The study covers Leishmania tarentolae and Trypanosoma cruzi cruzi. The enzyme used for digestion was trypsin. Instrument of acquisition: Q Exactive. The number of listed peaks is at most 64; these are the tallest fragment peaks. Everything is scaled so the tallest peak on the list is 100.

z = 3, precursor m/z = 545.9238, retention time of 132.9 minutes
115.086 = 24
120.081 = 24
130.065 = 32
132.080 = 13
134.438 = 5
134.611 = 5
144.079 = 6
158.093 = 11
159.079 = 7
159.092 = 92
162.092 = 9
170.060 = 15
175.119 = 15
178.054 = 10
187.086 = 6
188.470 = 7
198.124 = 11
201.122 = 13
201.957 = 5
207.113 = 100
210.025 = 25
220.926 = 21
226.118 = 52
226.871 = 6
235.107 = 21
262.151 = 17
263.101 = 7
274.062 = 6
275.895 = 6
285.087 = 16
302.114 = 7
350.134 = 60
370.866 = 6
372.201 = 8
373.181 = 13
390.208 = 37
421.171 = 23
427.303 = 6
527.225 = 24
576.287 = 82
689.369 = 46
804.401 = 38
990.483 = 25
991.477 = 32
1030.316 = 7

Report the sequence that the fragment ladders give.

Neutral mass 1634.750 Da (precursor m/z 545.9238, 3+).

We read the y series from the C-terminus, starting from water plus a proton (19.018):
y1 175.119: +156.101 = R
y2 262.151: +87.032 = S
y3 390.208: +128.057 = Q
y4 576.287: +186.079 = W
y5 689.369: +113.082 = L/I
y6 804.401: +115.032 = D
y7 990.483: +186.082 = W
From the last y ion to the intact peptide (MH+): 645.27 = residues not identified by this step

b series, N-terminal end first, starting from the mass of a proton (1.007):
b2 235.107: +234.100 = a gap consistent with A + Y, or F + S, or H + P
b3 350.134: +115.027 = D
b4 421.171: +71.037 = A

Given the precursor mass, the b ion at 421.171 and the y ion at 990.483 break bonds that are 225.11 apart: a gap consistent with P + Q

Sequence with mass gaps: <234.100>DA<225.11>WDLWQSR. L stands for leucine or isoleucine, which have the same mass.

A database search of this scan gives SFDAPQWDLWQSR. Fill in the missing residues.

- SF: calculated 234.100, observed 234.100
- PQ: calculated 225.111, observed 225.11
The whole peptide comes to 1634.748 Da, against 1634.750 measured.

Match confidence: 0.99
Explained peaks:
120.081 → imm. F
158.093 → y1-NH3
159.092 → imm. W
175.119 → y1
198.124 → PQ-CO internal
207.113 → a2
226.118 → PQ internal
235.107 → b2
262.151 → y2
263.101 → FD internal
302.114 → WD internal
350.134 → b3
372.201 → y3-H2O
373.181 → y3-NH3
390.208 → y3
421.171 → b4
527.225 → PQWD internal
576.287 → y4
689.369 → y5
804.401 → y6
990.483 → y7